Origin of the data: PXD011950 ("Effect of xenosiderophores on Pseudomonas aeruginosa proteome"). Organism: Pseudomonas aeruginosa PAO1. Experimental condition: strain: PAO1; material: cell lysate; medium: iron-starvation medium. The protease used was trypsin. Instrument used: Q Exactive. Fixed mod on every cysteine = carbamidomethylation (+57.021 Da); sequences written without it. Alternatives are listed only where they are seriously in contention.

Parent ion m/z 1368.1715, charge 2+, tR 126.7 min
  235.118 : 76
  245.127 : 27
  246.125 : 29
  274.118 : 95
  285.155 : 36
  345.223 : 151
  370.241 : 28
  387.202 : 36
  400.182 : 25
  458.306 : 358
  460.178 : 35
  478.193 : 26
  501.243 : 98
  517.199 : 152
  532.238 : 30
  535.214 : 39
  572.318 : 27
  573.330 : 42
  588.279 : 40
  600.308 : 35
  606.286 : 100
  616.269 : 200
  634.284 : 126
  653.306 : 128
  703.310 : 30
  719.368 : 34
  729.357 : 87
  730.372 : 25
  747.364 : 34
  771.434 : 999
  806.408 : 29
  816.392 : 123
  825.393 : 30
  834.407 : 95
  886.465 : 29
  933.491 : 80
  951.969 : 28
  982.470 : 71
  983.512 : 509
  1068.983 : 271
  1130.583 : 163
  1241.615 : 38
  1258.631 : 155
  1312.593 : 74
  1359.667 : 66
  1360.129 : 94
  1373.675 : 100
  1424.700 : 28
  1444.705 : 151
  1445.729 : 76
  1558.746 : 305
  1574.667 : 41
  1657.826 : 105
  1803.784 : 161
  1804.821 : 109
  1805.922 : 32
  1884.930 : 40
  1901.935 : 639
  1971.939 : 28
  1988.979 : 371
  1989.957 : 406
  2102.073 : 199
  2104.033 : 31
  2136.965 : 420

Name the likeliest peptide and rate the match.
#1 SFDGAGVLSPFVNADQFPDPTDIGIR: 99%

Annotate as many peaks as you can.
y3 +GIR at 345.223, y4 +I at 458.306, y5 +D at 573.330, y7 +PT at 771.434, y8 +D at 886.465, y9 +P at 983.512, y10 +F at 1130.583, y11 +Q at 1258.631, y12 +D at 1373.675, y13 +A at 1444.705, y14 +N at 1558.746, y15 +V at 1657.826, y17 +PF at 1901.935, y18 +S at 1988.979, y19 +L at 2102.073, b5 at 478.193, b6 +G at 535.214, b7 +V at 634.284, b8 +L at 747.364, b9 +S at 834.407, y11-NH3 at 1241.615, y17-NH3 at 1884.930, y18-NH3 at 1971.939, b5-H2O at 460.178, b6-H2O at 517.199, b7-H2O at 616.269, b8-H2O at 729.357, b9-H2O at 816.392, a7 at 606.286, a8 at 719.368, a9 at 806.408, prec-NH3^2+ at 1359.667, int PF at 245.127, int VNA at 285.155, int VNAD at 400.182